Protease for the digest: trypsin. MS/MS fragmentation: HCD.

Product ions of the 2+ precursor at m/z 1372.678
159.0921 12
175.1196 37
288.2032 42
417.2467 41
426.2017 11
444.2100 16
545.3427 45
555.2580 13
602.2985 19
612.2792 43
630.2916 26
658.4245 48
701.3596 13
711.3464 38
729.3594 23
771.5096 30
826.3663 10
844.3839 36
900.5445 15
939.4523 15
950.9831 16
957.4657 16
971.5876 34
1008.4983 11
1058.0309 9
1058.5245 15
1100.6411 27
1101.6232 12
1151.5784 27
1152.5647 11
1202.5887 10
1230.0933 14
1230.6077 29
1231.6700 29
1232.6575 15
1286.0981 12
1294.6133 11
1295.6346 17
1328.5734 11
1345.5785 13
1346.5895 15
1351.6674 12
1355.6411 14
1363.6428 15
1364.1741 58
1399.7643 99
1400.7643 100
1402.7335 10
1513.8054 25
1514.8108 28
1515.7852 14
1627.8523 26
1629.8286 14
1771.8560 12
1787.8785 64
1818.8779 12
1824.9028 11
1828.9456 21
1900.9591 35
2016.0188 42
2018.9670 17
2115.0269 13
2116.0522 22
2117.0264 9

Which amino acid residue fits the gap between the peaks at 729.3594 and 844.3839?
The spacing of 115.0245 matches aspartate (D), whose residue mass is 115.0269.

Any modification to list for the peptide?
Yes, record carbamidomethylation on C10.

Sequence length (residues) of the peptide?
24 residues long.

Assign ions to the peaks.
175.1196 -> y1, 288.2032 -> y2, 417.2467 -> y3, 545.3427 -> y4, 658.4245 -> y5, 771.5096 -> y6, 900.5445 -> y7, 971.5876 -> y8, 1100.6411 -> y9, 1231.6700 -> y10, 1399.7643 -> y12, 1513.8054 -> y13, 1627.8523 -> y14, 1787.8785 -> y15, 1900.9591 -> y16, 950.9831 -> y16 2+, 1008.4983 -> y17 2+, 1058.0309 -> y18 2+, 1230.0933 -> y21 2+, 1294.6133 -> y22 2+, 444.2100 -> b5, 630.2916 -> b6, 729.3594 -> b7, 844.3839 -> b8, 957.4657 -> b9, 1345.5785 -> b12, 1286.0981 -> y22-NH3 2+, 426.2017 -> b5-H2O, 612.2792 -> b6-H2O, 711.3464 -> b7-H2O, 826.3663 -> b8-H2O, 939.4523 -> b9-H2O, 1328.5734 -> b12-NH3, 701.3596 -> a7, 1364.1741 -> parent-NH3 2+, 159.0921 -> imm(W), 1058.5245 -> y18 2+ isotope, 1346.5895 -> b12 isotope, 1400.7643 -> y12 isotope, 1514.8108 -> y13 isotope

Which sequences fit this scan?
GVEGTWVDIC(cam)NNPAMEAEILKEIR (0.99)

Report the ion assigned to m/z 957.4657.
m/z 957.4657 is labelled b9, which refers to the first 9 residues (GVEGTWVDI), charge 1+.

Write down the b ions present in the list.
b5, b6, b7, b8, b9 and b12.

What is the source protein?
Long-chain-fatty-acid--CoA ligase 4 (ACSL4, O60488), residues 631 to 654.